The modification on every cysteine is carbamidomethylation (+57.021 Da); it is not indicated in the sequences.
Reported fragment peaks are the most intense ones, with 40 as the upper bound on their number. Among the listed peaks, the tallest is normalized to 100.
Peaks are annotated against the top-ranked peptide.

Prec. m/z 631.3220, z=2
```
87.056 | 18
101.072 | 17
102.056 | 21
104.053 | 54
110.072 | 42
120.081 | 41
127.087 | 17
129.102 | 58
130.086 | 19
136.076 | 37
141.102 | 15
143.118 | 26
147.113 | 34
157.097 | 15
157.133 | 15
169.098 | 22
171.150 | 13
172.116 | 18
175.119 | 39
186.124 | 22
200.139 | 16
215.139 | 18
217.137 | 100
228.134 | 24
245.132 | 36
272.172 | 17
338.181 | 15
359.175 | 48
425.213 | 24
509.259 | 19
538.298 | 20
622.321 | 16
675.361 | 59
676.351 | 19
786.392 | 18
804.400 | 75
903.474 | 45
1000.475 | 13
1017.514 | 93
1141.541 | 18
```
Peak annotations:
y1 175.119
y2 338.181
y3 425.213
y4 538.298
y5 675.361
y6 804.400
y7 903.474
y8 1017.514
y8++ 509.259
b2 245.132
b3 359.175
y6-H2O 786.392
y8-NH3 1000.475
a2 217.137
p-H2O++ 622.321
internal LN-CO 200.139
internal LN 228.134
immonium N 87.056
immonium E 102.056
immonium M 104.053
immonium H 110.072
immonium Y 136.076
Assignment: MLNVEHLSYR (secure)
Monoisotopic mass: 1260.6285 Da | Mass error: +0.8 ppm | Matched intensity: 67% | Bonds covered: 8 of 9 | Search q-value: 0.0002 | Source protein: FeS assembly ATPase SufC (ANACAC_00901, B0MBW1) | Species: Anaerostipes caccae

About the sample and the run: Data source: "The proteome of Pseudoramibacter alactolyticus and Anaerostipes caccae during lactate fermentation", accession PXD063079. Organisms in this study: Anaerostipes caccae and Pseudoramibacter alactolyticus. Experimental condition: material: cells; time: mid-exponential phase. Protein digestion was performed with trypsin. Instrument: Q Exactive (fragmentation by HCD).